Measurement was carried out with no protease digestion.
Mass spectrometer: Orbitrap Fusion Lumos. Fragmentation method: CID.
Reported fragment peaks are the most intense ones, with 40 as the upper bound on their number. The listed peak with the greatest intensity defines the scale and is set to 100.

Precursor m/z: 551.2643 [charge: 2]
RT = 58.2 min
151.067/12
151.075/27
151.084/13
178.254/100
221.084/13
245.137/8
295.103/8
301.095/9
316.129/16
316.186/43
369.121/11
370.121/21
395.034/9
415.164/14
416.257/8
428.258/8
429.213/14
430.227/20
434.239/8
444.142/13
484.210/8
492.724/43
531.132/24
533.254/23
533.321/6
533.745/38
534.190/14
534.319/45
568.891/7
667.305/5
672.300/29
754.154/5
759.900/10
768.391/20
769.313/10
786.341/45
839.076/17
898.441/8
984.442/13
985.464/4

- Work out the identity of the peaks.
  m/z 316.186: y3
m/z 430.227: y4
m/z 316.129: b2
m/z 429.213: b3
m/z 672.300: b5
m/z 786.341: b6
m/z 984.442: b8
m/z 768.391: y7-18
m/z 769.313: b6-17

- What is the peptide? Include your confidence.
  WEIENNPTV
How sure: near certain, 99%

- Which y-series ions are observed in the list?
  y3 and y4.